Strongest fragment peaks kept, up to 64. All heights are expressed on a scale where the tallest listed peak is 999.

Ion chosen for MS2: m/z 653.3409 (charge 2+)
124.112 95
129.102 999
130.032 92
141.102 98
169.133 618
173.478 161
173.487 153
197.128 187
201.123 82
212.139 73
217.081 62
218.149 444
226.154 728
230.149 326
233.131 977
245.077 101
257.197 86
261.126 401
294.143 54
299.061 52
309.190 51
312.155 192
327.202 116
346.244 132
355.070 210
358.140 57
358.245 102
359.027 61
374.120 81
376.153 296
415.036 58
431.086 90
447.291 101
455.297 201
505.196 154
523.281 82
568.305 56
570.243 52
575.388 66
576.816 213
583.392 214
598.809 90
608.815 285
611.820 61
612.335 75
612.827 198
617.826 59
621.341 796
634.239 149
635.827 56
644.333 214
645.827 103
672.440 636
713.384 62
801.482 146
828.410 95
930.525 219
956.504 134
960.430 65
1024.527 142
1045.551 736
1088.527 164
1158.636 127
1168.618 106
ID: M[+15.9949]LDEEPKTKKA - 0.99
PTMs: oxidation on M1; Monoisotopic mass: 1304.6646 Da; Precursor mass error: +2.0 ppm; Explained intensity: 69%; Bonds covered: 10 of 10; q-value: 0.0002; Source protein: Replication factor C subunit 1 (RFC1, P35251); Protein positions: 231-241; Organism: Homo sapiens; Measured neutral mass: 1304.667 Da; Residues whose order the peaks leave open: none
Fragment matches:
197.128 → b2-CH4SO
201.123 → y2-NH3
212.139 → KT-H2O internal
217.081 → DE-CO internal
218.149 → y2
226.154 → PK internal
230.149 → KT internal
233.131 → a2
245.077 → DE internal
257.197 → KK internal
261.126 → b2
309.190 → PKT-H2O internal
312.155 → b3-CH4SO
327.202 → PKT internal
346.244 → y3
358.140 → b3-H2O
358.245 → KTK internal
374.120 → DEE internal
376.153 → b3
447.291 → y4
455.297 → PKTK internal
505.196 → b4
523.281 → y9^2+
570.243 → b5-CH4SO
575.388 → y5
583.392 → PKTKK internal
608.815 → b10^2+
621.341 → p-CH4SO^2+
634.239 → b5
644.333 → p-H2O^2+
672.440 → y6
801.482 → y7
930.525 → y8
960.430 → b8
1024.527 → b9-CH4SO
1045.551 → y9
1088.527 → b9
1158.636 → y10

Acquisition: The sample was taken from Homo sapiens. The sample: run type: fraction series; strain: SK-N-MC expressing HLA-A*02:01; material: cells; health: Ewing sarcoma; treatment: interferon gamma; dose: 100 IU/mL; time: 24 h; extract: HLA class I peptides (bb7.2 immunoprecipitation); fraction: 9. The peptides were analyzed without enzymatic digestion. Run on Orbitrap Fusion, fragmented with HCD.